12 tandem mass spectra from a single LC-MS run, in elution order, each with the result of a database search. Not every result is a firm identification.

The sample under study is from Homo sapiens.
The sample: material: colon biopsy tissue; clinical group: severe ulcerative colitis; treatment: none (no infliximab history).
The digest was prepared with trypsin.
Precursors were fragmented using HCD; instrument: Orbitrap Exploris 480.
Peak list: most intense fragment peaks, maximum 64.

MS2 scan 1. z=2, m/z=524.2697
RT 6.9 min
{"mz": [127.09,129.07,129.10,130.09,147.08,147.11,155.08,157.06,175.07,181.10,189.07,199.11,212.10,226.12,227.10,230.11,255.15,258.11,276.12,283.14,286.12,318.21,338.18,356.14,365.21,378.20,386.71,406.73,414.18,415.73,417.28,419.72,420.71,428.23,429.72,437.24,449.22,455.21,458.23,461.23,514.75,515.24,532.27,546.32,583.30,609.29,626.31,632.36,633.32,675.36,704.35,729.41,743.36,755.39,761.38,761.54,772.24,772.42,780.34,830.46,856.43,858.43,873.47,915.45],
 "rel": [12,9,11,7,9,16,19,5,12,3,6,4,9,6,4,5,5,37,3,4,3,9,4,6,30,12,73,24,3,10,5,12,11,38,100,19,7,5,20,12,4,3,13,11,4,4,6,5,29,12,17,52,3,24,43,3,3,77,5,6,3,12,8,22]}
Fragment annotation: y1+ +K (147.11), y2+ +K[Carbamyl] (318.21), y3+ +V (417.28), y4+ +E (546.32), y5+ +E (675.36), y5++ (338.18), y6+ +P (772.42), y6++ (386.71), y7+ +T (873.47), y7++ (437.24), b2+ +SS (175.07), b3+ +T (276.12), y1-H2O+ (129.10), y1-NH3+ (130.09), y6-NH3+ (755.39), y6-NH3++ (378.20), y7-NH3+ (856.43), y7-H2O++ (428.23), b2-H2O+ (157.06), b3-H2O+ (258.11), a2+ (147.08), int TP-H2O (181.10), int TP (199.11), int PE (227.10), int PEE (356.14), int PEEV (455.21), int PEEVK[Carbamyl] (626.31)
Best match: SSTPEEVK[Carbamyl]K
Conf.: 90%
Also possible: none close
Modified residues: carbamylation on K8 | Theoretical neutral mass: 1046.5244 Da | Error: +0.4 ppm | Matched intensity: 44% | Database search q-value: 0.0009 | Neutral mass: 1046.525 Da

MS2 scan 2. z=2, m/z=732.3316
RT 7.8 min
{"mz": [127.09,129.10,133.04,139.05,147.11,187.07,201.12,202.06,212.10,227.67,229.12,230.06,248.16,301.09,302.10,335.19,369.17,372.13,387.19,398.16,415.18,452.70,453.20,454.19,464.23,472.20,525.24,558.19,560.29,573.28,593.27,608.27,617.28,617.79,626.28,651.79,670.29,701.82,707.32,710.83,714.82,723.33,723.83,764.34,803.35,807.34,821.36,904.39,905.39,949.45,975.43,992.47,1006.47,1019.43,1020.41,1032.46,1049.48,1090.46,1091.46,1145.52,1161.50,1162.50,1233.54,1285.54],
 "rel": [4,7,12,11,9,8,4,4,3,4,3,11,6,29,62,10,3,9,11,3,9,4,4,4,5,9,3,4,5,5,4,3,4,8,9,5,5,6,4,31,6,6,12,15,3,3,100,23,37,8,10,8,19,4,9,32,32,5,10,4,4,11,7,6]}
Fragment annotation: y1+ +K (147.11), y2+ +T (248.16), y3+ +S (335.19), y4+ +E (464.23), y5+ +E (593.27), y6+ +N (707.32), y7+ +G (764.34), y8+ +G (821.36), y9+ +K[Carbamyl] (992.47), y10+ +G (1049.48), y10++ (525.24), b2+ +AD (187.07), b3+ +D (302.10), b4+ +L (415.18), b5+ +G (472.20), y1-H2O+ (129.10), y8-H2O+ (803.35), y9-NH3+ (975.43), y10-NH3+ (1032.46), y11-NH3++ (573.28), b5-H2O+ (454.19), b6-NH3+ (626.28), a4+ (387.19), p-H2O++ (723.33)
Best match: ADDLGK[Carbamyl]GGNEESTK
Conf.: 90%
Also possible: none close
Modified residues: carbamylation on K6 | Theoretical neutral mass: 1462.6536 Da | Error: -3.4 ppm | Matched intensity: 52% | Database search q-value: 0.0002 | Neutral mass: 1462.649 Da

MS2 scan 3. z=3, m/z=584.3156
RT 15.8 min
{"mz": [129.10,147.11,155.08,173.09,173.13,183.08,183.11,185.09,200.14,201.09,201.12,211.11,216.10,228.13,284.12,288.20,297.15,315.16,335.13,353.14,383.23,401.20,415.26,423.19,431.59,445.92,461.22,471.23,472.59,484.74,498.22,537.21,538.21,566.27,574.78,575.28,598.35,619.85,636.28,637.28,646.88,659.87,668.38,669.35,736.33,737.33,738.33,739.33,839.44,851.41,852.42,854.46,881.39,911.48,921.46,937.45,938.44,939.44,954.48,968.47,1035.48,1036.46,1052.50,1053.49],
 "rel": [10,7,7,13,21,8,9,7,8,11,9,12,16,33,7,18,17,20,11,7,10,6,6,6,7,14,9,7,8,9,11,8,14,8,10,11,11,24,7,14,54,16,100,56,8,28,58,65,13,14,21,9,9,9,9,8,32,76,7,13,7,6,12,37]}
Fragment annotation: y1+ +K (147.11), y3+ +PK[Carbamyl] (415.26), y10++ (619.85), y11++ +P (668.38), b2+ +EA (201.09), y1-H2O+ (129.10), y11-NH3++ (659.87), b2-H2O+ (183.08), b3-H2O+ (284.12), a2+ (173.09)
Best match: EATNPPVIQEEKPK[Carbamyl]K
Conf.: 30%
Also possible: EATNPPVIQEEKPKK[Carbamyl], probability 5%
The site of the modification is ambiguous.
Neutral mass: 1749.925 Da

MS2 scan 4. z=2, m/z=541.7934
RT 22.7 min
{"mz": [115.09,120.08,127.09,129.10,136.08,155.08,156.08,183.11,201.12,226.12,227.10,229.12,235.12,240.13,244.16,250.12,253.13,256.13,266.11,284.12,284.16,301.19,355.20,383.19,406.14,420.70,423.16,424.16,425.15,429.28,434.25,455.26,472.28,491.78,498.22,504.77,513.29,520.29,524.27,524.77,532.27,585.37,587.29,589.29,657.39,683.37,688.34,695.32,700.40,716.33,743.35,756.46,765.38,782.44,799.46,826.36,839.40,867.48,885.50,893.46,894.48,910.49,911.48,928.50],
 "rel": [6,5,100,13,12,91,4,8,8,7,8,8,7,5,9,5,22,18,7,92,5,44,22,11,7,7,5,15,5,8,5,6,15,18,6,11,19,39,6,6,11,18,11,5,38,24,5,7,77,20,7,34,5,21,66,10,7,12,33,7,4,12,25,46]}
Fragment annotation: y2+ +PK (244.16), y3+ +G (301.19), y4+ +K[Carbamyl] (472.28), y5+ +I (585.37), y6+ +D (700.40), y7+ +V (799.46), y8+ +E (928.50), y9++ +P (513.29), b2+ +GP (155.08), b3+ +E (284.12), b4+ +V (383.19), b5+ +D (498.22), y1-H2O+ (129.10), y4-NH3+ (455.26), y6-NH3+ (683.37), y7-NH3+ (782.44), y8-H2O+ (910.49), y8-NH3+ (911.48), y9-NH3++ (504.77), b3-H2O+ (266.11), b7-NH3+ (765.38), a2+ (127.09), a3+ (256.13), a4+ (355.20), int EV-CO (201.12), int PE (227.10), int EV (229.12)
Best match: GPEVDIK[Carbamyl]GPK
Conf.: 45%
Also possible: GPEVDLK[Carbamyl]GPK, probability 45%
Leucine and isoleucine cannot be told apart here.
Neutral mass: 1081.572 Da

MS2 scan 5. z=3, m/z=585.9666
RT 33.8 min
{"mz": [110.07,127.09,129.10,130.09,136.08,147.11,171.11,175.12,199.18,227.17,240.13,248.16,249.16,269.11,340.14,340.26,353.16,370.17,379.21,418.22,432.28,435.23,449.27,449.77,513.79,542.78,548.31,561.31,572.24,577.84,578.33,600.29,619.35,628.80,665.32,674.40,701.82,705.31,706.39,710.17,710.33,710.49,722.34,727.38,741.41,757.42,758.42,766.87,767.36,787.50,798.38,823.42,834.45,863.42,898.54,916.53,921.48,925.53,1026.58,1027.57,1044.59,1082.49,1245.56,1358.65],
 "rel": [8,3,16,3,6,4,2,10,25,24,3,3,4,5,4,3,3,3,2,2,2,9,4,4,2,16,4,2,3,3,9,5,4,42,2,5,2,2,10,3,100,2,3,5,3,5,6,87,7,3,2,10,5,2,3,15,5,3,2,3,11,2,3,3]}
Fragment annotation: y1+ +R (175.12), y3+ +PY (435.23), y4+ +L (548.31), y5+ +A (619.35), y6+ +S (706.39), y7+ +Q (834.45), y8+ +S (921.48), b2+ +MH (269.11), b3+ +A (340.14), b6+ +PGK[Carbamyl] (665.32), b7+ +G (722.34), b8++ +L (418.22), b7-NH3+ (705.31), b7-NH3++ (353.16), immonium H (110.07), immonium Y (136.08)
Best match: MHAPGK[Carbamyl]GLSQSALPYR
Conf.: 40%
Also possible: none close
Neutral mass: 1754.878 Da

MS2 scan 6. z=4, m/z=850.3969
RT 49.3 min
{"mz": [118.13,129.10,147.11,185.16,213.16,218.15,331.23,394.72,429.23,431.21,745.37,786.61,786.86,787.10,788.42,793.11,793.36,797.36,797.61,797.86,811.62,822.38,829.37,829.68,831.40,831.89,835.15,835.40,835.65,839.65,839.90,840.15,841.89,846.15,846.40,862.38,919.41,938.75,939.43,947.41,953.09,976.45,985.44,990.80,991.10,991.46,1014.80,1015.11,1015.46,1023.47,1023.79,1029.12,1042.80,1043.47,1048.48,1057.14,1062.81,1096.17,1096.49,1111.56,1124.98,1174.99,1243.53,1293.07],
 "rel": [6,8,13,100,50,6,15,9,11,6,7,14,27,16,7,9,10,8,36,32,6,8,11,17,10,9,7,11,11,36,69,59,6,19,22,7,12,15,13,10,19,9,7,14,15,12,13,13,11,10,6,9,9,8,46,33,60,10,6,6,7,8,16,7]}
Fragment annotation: y1+ +K (147.11), y2+ +A (218.15), y3+ +L (331.23), y7+ (788.42), y7++ (394.72), y13++ (745.37), y15++ +GD (831.40), y20++ (1174.99), y21++ +H (1243.53), y21+++ (829.37), y22++ +V (1293.07), y22+++ (862.38), y23+++ +K[Carbamyl] (919.41), y24+++ +T (953.09), y25+++ +L (990.80), y26+++ +D (1029.12), y27+++ +T (1062.81), y27++++ (797.36), b2+ +LV (213.16), b4+ +TD (429.23), b26+++ (1023.47), y1-H2O+ (129.10), y15-H2O++ (822.38), a2+ (185.16), p-NH3++++ (846.15), int TDLT (431.21), p-NH3++++ isotope (846.40)
Best match: LVTDLTK[Carbamyl]VHTEC[Carbamidomethyl]C[Carbamidomethyl]HGDLLEC[Carbamidomethyl]ADDRADLAK
Conf.: 80%
Also possible: none close
Neutral mass: 3397.558 Da

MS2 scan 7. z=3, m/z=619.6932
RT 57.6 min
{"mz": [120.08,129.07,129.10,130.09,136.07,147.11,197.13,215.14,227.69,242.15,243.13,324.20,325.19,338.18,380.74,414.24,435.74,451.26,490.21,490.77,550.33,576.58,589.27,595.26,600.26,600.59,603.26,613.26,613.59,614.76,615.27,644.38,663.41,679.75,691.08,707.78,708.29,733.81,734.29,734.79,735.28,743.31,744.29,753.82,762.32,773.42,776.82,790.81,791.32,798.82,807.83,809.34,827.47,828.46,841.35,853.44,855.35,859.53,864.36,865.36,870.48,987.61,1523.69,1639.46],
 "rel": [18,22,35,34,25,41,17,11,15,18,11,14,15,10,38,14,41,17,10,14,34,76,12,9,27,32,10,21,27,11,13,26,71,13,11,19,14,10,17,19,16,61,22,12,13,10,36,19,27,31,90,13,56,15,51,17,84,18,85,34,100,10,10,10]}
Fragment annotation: y5+ (644.38), y6+ +E (773.42), y7+ +P (870.48), y7++ (435.74), b3+ +ISH (338.18), b4+ +L (451.26), b5+ +V (550.33), b6+ +L (663.41), b7++ +P (380.74), b8+ +V (859.53), b9+ +Q (987.61), y7-NH3+ (853.44), y8-H2O++ (490.77)
Best match: ISHLVLPVQPENALK[Carbamyl]R
Conf.: 90%
Also possible: none close
Modified residues: carbamylation on K15 | Theoretical neutral mass: 1856.0632 Da | Error: -2.9 ppm | Matched intensity: 23% | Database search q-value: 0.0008 | Neutral mass: 1856.058 Da

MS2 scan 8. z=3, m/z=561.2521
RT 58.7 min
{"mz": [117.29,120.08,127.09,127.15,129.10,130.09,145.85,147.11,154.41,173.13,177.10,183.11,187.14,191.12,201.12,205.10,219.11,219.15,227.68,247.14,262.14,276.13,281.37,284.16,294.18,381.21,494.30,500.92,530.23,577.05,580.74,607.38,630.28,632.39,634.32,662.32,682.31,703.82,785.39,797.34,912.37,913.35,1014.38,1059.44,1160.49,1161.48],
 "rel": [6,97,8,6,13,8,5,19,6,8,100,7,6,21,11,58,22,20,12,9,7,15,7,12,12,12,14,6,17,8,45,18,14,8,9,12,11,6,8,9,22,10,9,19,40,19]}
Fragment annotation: y1+ +K (147.11), y2+ +D (262.14), y6+ (682.31), y7+ +D (797.34), y8+ +D (912.37), y9+ +F (1059.44), y9++ (530.23), y10+ +T (1160.49), y10++ (580.74), y11++ +V (630.28), y12++ +F (703.82), b2+ +GF (205.10), b3+ +A (276.13), y1-H2O+ (129.10), y1-NH3+ (130.09), a2+ (177.10), int VT-CO (173.13), int VT-H2O (183.11), int FA-CO (191.12), int VT (201.12), int FA (219.11), int FV-CO (219.15), int FV (247.14), immonium F (120.08)
Best match: GFAFVTFDDHD[Dehydrated]SVDK
Conf.: 40%
Also possible: GFAFVTFDDHDS[Dehydrated]VDK, probability 30%; GFAFVTFDD[Dehydrated]HDSVDK, probability 10%
The site of the modification is ambiguous.
Neutral mass: 1680.734 Da

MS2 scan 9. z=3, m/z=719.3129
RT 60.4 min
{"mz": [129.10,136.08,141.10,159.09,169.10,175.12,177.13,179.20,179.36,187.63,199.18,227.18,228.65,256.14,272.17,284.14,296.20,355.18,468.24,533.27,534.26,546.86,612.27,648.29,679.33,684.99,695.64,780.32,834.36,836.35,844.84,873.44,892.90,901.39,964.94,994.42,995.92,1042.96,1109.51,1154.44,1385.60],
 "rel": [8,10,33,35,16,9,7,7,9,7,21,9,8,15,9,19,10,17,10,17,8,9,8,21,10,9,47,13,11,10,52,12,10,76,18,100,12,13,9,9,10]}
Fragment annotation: y1+ +R (175.12), y4+ +QET (533.27), y5+ +D (648.29), y6+ +W (834.36), y9++ +PEY (612.27), y12++ +QE[Cation:Na]G (780.32), y13++ +E (844.84), y14++ +I (901.39), y15++ +W (994.42), y16++ +P (1042.96), y16+++ (695.64), b2+ +AP (169.10), b3+ +W (355.18), a2+ (141.10), int PW-CO (256.14), int PW (284.14), immonium Y (136.08), immonium W (159.09)
Best match: APWIEQEGPEYWDQETR plus a sodium ion in place of a proton (+21.982 Da), site not determined
Conf.: 90%
Also possible: none close
Neutral mass: 2154.917 Da

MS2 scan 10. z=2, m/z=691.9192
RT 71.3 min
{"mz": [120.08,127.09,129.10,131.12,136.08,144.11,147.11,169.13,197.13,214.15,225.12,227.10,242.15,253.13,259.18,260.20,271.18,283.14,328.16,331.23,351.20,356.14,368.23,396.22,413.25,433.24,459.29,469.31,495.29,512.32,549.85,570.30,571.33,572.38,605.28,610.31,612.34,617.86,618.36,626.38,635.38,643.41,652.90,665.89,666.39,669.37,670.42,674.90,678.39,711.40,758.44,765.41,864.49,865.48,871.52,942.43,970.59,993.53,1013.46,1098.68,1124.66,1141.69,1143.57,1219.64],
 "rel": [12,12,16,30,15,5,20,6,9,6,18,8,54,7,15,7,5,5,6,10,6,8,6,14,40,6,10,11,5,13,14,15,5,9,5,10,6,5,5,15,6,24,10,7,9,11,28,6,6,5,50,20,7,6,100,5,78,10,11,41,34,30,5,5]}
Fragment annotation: y1+ +K (147.11), y2+ +I (260.20), y3+ +A (331.23), y4+ +Q (459.29), y5+ +L (572.38), y6+ +A (643.41), y7+ +D (758.44), y8+ +L (871.52), y9+ +V (970.59), y10+ +K[Carbamyl] (1141.69), y11++ +Q (635.38), b2+ +LQ (242.15), b3+ +K[Carbamyl] (413.25), b4+ +V (512.32), y1-H2O+ (129.10), y10-NH3+ (1124.66), b2-NH3+ (225.12), b3-NH3+ (396.22), b4-NH3+ (495.29), a2+ (214.15), int K[Carbamyl]V (271.18)
Best match: LQK[Carbamyl]VLDALQAIK
Conf.: 90%
Also possible: none close
Modified residues: carbamylation on K3 | Theoretical neutral mass: 1381.8293 Da | Error: -3.9 ppm | Matched intensity: 56% | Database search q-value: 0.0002 | Neutral mass: 1381.824 Da

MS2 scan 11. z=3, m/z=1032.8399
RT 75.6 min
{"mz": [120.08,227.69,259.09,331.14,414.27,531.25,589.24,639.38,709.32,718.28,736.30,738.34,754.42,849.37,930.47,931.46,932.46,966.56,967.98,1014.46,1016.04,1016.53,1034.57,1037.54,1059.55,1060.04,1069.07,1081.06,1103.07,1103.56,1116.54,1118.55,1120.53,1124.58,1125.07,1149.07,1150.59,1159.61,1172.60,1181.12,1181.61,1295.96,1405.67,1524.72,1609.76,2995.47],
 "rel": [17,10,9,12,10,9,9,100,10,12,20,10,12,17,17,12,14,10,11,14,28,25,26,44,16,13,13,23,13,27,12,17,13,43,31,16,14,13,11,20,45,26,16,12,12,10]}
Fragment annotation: y4+ (414.27), y6+ +PQ (639.38), y9+ +LVD (966.56), y19++ (1037.54), y20++ +S (1081.06), y21++ +S (1124.58), y22++ +L (1181.12), b2+ +EE (259.09), b6+ (736.30), b7+ +L (849.37), y22-NH3++ (1172.60), b6-H2O+ (718.28), int C[Carbamidomethyl]GL (331.14), immonium F (120.08), y22++ isotope (1181.61)
Best match: EEFC[Carbamidomethyl]GLLSSPTGPLSSC[Carbamidomethyl]HK[Carbamyl]LVDPQGPLK
Conf.: 25%
Also possible: none close
Neutral mass: 3095.498 Da

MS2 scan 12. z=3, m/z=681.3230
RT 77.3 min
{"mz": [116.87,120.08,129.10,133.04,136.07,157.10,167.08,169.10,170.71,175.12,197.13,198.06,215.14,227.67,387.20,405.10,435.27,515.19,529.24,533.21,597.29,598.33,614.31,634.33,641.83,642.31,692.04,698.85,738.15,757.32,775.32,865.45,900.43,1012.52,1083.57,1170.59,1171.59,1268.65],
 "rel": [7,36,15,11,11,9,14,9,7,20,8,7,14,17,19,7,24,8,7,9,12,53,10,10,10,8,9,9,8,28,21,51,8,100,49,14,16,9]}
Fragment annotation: y1+ +R (175.12), y3+ +FL (435.27), y4+ +Y (598.33), y7+ +D[Dehydrated]GL (865.45), y8+ +F (1012.52), y9+ +A (1083.57), y10+ +S (1170.59), y11++ +P (634.33), y15++ (900.43), b6+ (775.32), b5-H2O+ (597.29), b6-H2O+ (757.32), a2+ (215.14), immonium F (120.08), immonium C(cam) (133.04), immonium Y (136.07), y10+ isotope (1171.59)
Best match: EIKDEC[Carbamidomethyl]PSAFD[Dehydrated]GLYFLR
Conf.: 85%
Also possible: none close
Modified residues: carbamidomethylation on C6 and dehydration on D11 | Theoretical neutral mass: 2040.9615 Da | Error: -7.0 ppm | Matched intensity: 70% | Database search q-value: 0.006 | Neutral mass: 2040.947 Da